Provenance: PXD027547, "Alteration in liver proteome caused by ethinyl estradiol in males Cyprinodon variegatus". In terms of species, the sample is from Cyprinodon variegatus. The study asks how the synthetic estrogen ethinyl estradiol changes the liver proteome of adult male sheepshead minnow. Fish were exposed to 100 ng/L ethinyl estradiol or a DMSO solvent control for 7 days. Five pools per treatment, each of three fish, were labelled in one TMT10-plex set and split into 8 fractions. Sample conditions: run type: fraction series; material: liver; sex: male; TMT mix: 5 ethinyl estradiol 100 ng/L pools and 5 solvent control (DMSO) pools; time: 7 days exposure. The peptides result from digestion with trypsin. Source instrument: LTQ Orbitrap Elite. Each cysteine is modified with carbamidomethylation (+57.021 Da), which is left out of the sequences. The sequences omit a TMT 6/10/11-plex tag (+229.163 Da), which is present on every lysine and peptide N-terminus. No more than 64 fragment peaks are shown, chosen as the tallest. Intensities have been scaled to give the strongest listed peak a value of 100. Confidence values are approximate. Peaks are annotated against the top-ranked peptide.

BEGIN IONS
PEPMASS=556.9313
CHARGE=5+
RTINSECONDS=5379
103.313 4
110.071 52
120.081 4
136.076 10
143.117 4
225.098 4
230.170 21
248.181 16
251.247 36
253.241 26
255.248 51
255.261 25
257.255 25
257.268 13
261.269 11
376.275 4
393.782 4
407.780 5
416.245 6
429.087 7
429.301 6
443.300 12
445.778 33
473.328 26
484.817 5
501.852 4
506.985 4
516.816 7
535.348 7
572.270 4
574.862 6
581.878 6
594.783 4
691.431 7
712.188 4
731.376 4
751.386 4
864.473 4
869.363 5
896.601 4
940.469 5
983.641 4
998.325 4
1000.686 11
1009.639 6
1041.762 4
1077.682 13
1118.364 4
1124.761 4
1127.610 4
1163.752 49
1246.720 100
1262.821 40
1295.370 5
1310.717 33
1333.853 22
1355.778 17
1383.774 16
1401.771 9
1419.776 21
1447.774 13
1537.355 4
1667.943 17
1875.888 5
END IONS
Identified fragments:
imm(H) 110.071
imm(Y) 136.076
cleaved tag 230.170
y1 376.275
b3^2 407.780
b4^2 443.300
y2 473.328
b5^2 516.816
int(YGLK) 691.431
y5 1000.686
y6 1163.752
b7-CH4SO 1246.720
y7 1262.821
b7 1310.717
y8 1333.853
b8-CH4SO 1383.774
a8 1419.776
b8 1447.774
Leading candidate: KLNAM(+15.99)YDHAVYGLKPK - 99%
Mods: oxidation on M5
Chemical formula: C117[13C]16H214N26[15N]4O31S
Intensity explained: 50%
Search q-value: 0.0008
Source protein: Flavin-containing monooxygenase (A0A3Q2DPN1)
Residues whose order the peaks leave open: K1-N3, Y6-D7, G12-K14